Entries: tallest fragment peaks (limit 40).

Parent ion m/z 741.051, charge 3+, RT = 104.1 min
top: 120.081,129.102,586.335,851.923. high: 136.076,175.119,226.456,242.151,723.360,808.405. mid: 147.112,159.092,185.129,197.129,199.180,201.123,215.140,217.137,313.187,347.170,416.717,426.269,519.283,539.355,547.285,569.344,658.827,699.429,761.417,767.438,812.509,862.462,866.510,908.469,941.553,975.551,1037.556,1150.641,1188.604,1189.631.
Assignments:
120.081  imm F
129.102  y1-H2O
147.112  y1
159.092  imm W
242.151  b3
313.187  b4
426.269  b5
539.355  b6
586.335  y5
699.429  y6
812.509  y7
941.553  y8
1188.604  y10
Peptide: AAVALLMDTFSC(+57.02)ELLPWGVK
Match probability: 99%
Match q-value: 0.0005 | Protein match: 11-beta-hydroxysteroid dehydrogenase type 2 (HSD11B2, P80365) | Protein positions: 237-256 | Protein's organism: Homo sapiens | Measured neutral mass: 2220.131 Da
Looks chimeric with: KQNVVPTVLALGSDVDMDVLTTLSLGDR [z=4] - y1 175.119, y3 347.170, y5 547.285, b5 569.344, y7 761.417, b7 767.438, y8 862.462, b8 866.510, y9 975.551

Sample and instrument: This sample is of Homo sapiens origin. Recorded for this sample: material: decellularized placental extracellular matrix. For digestion, trypsin was used. Which instrument? Orbitrap Exploris 480.